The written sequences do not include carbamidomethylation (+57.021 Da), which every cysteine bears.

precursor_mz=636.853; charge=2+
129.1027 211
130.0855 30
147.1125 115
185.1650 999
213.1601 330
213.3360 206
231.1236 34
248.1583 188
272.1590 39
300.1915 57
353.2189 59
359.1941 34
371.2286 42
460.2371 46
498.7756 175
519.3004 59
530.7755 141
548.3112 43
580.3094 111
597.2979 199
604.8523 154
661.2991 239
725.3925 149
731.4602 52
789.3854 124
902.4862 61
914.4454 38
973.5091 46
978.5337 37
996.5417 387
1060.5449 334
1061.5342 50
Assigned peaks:
y(1): 147.1125
y(2): 248.1583
y(5): 661.2991
y(6): 789.3854
y(7): 902.4862
y(8): 973.5091
y(9): 1060.5449
y(9)^2+: 530.7755
y(10)^2+: 580.3094
b(2): 213.1601
b(3): 300.1915
b(4): 371.2286
y(1)-H2O: 129.1027
y(1)-NH3: 130.0855
y(3)-H2O: 359.1941
y(4)-CH4SO: 460.2371
y(5)-CH4SO: 597.2979
y(6)-CH4SO: 725.3925
y(9)-CH4SO: 996.5417
y(9)-CH4SO^2+: 498.7756
y(10)-CH4SO^2+: 548.3112
b(4)-H2O: 353.2189
b(7)-H2O: 731.4602
a(2): 185.1650
precursor-CH4SO^2+: 604.8523
SAI internal: 272.1590
Potential peptides:
1. LVSAIKHM(ox)ETK [0.99]
PTMs: oxidation on M8 | Matched intensity: 91% | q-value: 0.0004 | From protein: Arginine kinase (DPMN_045310, A0A9D4I1A3) | Residues: 299-309 | Species: Dreissena polymorpha | Measured neutral mass: 1271.691 Da

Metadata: Species of origin: Dreissena polymorpha. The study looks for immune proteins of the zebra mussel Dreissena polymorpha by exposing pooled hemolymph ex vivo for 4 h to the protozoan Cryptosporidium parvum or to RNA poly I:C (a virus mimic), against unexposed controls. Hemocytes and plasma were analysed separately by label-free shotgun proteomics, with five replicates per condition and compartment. Protease: trypsin. These spectra were measured on Q Exactive HF.